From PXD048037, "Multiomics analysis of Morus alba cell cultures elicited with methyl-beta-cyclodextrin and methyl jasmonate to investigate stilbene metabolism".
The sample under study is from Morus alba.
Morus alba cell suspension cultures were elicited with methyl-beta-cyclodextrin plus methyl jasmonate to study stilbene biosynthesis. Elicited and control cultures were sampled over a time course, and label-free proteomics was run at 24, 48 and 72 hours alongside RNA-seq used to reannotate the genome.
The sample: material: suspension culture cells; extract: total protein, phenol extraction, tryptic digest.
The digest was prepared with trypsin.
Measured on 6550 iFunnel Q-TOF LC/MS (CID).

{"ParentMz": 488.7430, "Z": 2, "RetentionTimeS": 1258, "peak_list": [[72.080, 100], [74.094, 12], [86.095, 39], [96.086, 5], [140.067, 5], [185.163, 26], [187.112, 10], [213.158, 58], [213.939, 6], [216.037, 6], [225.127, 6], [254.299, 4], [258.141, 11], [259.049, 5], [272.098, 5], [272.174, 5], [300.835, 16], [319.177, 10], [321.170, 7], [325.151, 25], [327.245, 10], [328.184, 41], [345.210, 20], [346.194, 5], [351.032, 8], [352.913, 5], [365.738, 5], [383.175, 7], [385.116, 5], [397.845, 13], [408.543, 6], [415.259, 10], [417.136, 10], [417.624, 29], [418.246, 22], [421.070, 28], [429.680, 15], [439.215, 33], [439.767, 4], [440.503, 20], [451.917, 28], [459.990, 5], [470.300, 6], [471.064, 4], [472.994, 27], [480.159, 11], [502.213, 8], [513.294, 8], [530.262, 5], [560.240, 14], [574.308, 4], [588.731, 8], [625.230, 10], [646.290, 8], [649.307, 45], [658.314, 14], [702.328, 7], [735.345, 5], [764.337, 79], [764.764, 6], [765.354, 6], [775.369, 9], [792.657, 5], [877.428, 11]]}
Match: VLDC(+57.02)AVSGR
Confidence: fair
Precursor neutral mass: 975.471 Da
Peak labels: V immonium at 72.08 | y7 at 764.34 | b2 at 213.16 | y6 at 649.31 | b3 at 328.18 | L/I immonium at 86.10 | y8(2+) at 439.22 | a2 at 185.16 | y4 at 418.25 | b6 at 658.31 | y8 at 877.43 | y3 at 319.18